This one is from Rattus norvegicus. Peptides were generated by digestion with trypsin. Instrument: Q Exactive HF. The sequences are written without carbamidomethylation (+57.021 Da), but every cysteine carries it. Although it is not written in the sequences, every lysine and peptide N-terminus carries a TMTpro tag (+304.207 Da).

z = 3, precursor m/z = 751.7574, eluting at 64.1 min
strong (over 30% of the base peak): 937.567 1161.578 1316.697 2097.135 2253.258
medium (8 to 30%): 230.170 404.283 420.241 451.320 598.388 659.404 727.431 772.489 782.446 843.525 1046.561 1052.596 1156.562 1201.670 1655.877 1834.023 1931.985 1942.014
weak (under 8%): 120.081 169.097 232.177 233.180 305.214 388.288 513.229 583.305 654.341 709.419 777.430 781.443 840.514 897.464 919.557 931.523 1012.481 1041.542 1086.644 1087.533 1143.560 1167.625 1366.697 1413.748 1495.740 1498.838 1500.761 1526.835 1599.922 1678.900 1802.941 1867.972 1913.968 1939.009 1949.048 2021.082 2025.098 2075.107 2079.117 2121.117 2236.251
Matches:
  DYAKDDPLEFK (confidence 99%)
Modified residues: only the fixed ones | Precursor error: -0.3 ppm | Share of listed intensity explained: 51% | Backbone bonds with an ion: 10 of 10 | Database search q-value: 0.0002 | Measured neutral mass: 2252.250 Da | Order not shown by the fragments: none
Assigned peaks:
immonium F: 120.08
intact tag: 305.21
b1: 420.24
y1: 451.32
b2: 583.31
y2: 598.39
b3: 654.34
y3-H2O: 709.42
y3: 727.43
y4: 840.51
y5-H2O: 919.56
y5: 937.57
y6: 1052.60
b4: 1086.64
y7: 1167.63
b5: 1201.67
b6: 1316.70
b7: 1413.75
a8: 1498.84
b8: 1526.84
y8: 1599.92
b9: 1655.88
b10: 1802.94
y10: 1834.02
p: 2253.26